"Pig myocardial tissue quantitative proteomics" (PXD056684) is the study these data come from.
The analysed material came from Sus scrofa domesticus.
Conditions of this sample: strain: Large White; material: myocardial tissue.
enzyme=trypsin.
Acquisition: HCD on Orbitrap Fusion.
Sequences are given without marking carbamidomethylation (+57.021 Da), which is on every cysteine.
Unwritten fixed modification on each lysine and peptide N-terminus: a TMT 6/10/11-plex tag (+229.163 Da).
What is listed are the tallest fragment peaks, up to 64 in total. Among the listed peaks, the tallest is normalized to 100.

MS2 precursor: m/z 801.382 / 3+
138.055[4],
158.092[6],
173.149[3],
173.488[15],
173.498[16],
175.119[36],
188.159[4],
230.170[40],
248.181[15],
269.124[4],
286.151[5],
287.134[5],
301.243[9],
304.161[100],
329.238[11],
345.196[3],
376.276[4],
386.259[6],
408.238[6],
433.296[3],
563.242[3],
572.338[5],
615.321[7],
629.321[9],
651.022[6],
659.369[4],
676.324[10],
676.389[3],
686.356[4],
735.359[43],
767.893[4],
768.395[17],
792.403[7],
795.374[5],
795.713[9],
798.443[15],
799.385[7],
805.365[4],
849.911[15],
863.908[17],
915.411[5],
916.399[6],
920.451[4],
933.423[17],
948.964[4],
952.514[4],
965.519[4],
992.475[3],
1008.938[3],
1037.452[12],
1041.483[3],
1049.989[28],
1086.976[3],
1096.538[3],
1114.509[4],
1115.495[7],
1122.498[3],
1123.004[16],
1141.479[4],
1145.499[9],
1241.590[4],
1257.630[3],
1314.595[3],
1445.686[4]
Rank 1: VGWSRPGCQPDQELGSDER
Estimated confidence: 99%
Modified residues: only the fixed ones; Molecular formula: C97[13C]4H157N30[15N]O35S; Calculated mass: 2401.1284 Da; Intensity explained: 71%; Bonds covered: 14 of 18; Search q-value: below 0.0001; Observed mass: 2401.124 Da
Fragment assignments: 158.092 y1-NH3, 175.119 y1, 230.170 whole tag, 286.151 y2-H2O, 287.134 y2-NH3, 301.243 a1, 304.161 y2, 329.238 b1, 386.259 b2, 408.238 b5(2+), 563.242 y5, 572.338 b3, 629.321 b9(2+), 659.369 b4, 676.324 y6, 735.359 b11(2+), 795.374 parent-H2O(3+), 795.713 parent-NH3(3+), 798.443 b5-NH3, 799.385 b12(2+), 805.365 y7, 863.908 b13(2+), 915.411 y8-H2O, 916.399 y8-NH3, 920.451 b14(2+), 933.423 y8, 948.964 b15(2+), 952.514 b7-NH3, 992.475 b16(2+), 1008.938 y17(2+), 1037.452 y18(2+), 1041.483 b17-NH3(2+), 1049.989 b17(2+), 1114.509 b18(2+), 1145.499 y10, 1257.630 b9